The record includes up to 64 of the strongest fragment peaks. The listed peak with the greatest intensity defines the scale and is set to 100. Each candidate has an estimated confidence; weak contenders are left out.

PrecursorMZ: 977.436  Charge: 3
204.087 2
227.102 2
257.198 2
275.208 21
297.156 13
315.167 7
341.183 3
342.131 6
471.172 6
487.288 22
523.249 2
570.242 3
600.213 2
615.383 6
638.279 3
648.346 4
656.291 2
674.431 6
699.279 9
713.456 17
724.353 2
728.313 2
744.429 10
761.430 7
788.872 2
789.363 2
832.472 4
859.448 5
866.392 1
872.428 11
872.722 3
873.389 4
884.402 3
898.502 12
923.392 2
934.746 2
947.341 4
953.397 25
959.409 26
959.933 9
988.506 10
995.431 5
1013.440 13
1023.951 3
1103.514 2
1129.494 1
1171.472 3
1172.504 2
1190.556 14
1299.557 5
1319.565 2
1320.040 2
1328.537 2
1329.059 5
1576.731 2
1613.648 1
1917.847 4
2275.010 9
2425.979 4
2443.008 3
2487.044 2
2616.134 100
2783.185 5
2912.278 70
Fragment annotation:
- 275.208: y2
- 487.288: y4
- 615.383: y5
- 744.429: y6
- 859.448: y7
- 988.506: y8
- 1103.514: y9
- 1190.556: y10
- 724.353: y12^2
- 1576.731: y13
- 788.872: y13^2
- 1917.847: y16
- 1023.951: y17^2
- 2275.010: y19
- 2616.134: y22
- 872.722: y22^3
- 315.167: b3
- 656.291: b6
- 884.402: b8
- 1013.440: b9
- 1328.537: b23^2
- 257.198: y2-H2O
- 1129.494: y19-NH3^2
- 1299.557: y22-H2O^2
- 297.156: b3-H2O
- 523.249: b5-H2O
- 638.279: b6-H2O
- 866.392: b8-H2O
- 995.431: b9-H2O
- 2425.979: b21-H2O
- 1320.040: b23-NH3^2
- 227.102: int PE
- 341.183: int KPD
- 342.131: int PED
- 471.172: int PEDE
- 570.242: int PEDEV
- 600.213: int PEDEE
- 699.279: int PEDEVE
- 728.313: int PEDEEK
Interpretation: EGKPEDEVEPEDEEKSDEDEKPDKK [99%]
PTMs: none | Explained intensity: 58% | Backbone bonds with an ion: 14 of 24 | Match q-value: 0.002 | Precursor neutral mass: 2929.286 Da

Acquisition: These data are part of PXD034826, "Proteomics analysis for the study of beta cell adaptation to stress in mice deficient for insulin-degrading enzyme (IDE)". Derived from Mus musculus. Proteolysis: trypsin. Acquired on timsTOF. Note that fragments of known charge are reported as if singly charged.